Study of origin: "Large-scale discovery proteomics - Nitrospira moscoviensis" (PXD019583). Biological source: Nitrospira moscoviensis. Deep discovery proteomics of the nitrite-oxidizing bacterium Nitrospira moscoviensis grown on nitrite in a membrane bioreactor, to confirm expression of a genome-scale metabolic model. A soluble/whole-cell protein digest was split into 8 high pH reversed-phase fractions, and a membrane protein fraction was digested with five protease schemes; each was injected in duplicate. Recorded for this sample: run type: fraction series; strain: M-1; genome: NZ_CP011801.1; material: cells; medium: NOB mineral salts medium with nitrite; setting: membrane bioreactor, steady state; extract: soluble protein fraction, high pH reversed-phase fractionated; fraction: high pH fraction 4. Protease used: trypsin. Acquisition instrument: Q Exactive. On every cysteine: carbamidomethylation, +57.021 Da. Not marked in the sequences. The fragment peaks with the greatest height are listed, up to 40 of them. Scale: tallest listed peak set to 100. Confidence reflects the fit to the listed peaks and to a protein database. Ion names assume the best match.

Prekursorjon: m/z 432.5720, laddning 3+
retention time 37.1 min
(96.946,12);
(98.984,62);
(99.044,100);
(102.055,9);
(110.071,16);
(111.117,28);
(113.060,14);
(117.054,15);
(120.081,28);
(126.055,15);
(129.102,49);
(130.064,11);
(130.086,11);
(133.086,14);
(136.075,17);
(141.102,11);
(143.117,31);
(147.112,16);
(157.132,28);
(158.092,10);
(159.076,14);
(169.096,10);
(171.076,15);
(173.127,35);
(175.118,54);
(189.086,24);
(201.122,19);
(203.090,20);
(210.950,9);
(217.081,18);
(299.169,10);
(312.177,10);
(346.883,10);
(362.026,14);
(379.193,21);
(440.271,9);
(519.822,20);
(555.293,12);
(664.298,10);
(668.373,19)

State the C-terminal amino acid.
Arginine (R).

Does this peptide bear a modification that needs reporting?
None to report.

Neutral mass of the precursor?
The m/z less the proton mass (1.00728), all multiplied by 3, is 1294.694 Da.

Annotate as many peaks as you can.
y(1) = 175.12 | a(2) = 189.09 | b(2) = 217.08 | imm(H) = 110.07 | y(4) = 555.29 | y(2) = 312.18 | y(1)-17 = 158.09 | LAN internal = 299.17 | imm(E) = 102.06 | y(3) = 440.27

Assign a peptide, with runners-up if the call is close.
SELANLLDKHR (prob. 0.99)

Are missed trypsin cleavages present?
Yes, 1: after K9.